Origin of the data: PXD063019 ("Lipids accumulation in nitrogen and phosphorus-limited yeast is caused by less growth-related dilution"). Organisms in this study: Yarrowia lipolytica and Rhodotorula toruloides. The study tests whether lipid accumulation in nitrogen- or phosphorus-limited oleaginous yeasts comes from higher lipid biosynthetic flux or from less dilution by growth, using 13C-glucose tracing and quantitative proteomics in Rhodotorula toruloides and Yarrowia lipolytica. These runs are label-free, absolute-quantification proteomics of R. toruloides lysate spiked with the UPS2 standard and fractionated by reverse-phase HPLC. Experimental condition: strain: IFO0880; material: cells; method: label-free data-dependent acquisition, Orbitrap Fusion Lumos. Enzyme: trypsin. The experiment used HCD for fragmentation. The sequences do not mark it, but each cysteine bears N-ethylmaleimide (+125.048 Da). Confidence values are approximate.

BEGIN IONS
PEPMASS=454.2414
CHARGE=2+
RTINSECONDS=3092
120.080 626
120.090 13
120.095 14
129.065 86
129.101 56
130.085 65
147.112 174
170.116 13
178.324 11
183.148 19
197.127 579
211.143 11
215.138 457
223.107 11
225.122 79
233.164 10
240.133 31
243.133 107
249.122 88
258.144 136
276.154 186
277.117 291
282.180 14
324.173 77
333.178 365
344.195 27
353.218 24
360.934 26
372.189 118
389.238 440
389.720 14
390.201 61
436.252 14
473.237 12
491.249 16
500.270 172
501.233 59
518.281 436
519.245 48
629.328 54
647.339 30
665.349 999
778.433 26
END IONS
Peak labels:
- y1, 147.112
- y2, 276.154
- y3, 389.238
- y4, 518.281
- y5, 665.349
- y5(2+), 333.178
- y6, 778.433
- y6(2+), 389.720
- b2, 243.133
- b3, 390.201
- b4, 519.245
- y1-H2O, 129.101
- y1-NH3, 130.085
- y2-H2O, 258.144
- y4-H2O, 500.270
- y5-H2O, 647.339
- y5-H2O(2+), 324.173
- b2-H2O, 225.122
- b3-H2O, 372.189
- b4-H2O, 501.233
- a2, 215.138
- a4, 491.249
- FE-CO internal, 249.122
- FE internal, 277.117
- imm(F), 120.080
ID: EIFELEK
Match probability: 0.99
PTMs: none
Elemental formula: C42H66N8O14
Calculated monoisotopic mass: 906.4698 Da
Mass error: -1.8 ppm
Measured neutral mass: 906.468 Da
Order not fixed by the main ion series: none